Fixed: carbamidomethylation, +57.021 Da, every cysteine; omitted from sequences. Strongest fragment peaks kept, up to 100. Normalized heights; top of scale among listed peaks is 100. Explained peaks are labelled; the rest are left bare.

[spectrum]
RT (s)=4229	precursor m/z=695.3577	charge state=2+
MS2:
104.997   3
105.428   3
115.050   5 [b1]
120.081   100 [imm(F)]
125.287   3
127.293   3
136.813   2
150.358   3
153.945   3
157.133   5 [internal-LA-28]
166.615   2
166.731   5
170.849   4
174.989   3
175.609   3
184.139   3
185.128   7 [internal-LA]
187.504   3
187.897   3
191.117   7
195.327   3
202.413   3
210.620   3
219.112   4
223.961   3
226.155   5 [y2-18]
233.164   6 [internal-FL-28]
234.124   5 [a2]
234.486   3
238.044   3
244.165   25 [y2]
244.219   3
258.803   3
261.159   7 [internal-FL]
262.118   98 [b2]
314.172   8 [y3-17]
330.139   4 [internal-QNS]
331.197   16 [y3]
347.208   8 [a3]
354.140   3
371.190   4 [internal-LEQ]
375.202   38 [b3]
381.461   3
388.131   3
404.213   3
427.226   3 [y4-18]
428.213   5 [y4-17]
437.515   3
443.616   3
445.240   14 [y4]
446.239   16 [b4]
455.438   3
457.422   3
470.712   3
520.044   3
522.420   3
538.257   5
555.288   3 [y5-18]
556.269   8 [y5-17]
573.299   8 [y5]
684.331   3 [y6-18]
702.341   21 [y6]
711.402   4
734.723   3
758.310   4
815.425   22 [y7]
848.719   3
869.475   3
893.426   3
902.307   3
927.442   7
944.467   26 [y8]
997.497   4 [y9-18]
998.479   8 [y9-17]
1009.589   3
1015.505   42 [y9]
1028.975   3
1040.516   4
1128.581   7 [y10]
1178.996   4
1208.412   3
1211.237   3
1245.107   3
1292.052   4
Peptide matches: {"(carb)-AFLAELEQNSPK": "99%"}
Modifications: carbamylation on the N-terminus | Formula: C61H96N16O21 | Calculated mass: 1388.6936 Da | Matched intensity: 75% | Precursor neutral mass: 1388.701 Da | Stretches of unproven order: P11-K12

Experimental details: The material is from Homo sapiens. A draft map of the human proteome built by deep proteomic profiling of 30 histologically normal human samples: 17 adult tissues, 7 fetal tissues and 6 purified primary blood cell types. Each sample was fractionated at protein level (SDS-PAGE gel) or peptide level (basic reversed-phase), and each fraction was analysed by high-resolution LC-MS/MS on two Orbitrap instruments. The sample: clinical group: histologically normal; time: adult; material: lung; extract: basic reversed-phase peptide fractionation; method: basic reversed-phase fractionation, LTQ Orbitrap Velos; fraction: 11. The proteins underwent trypsin digestion. Fragmentation was carried out by HCD.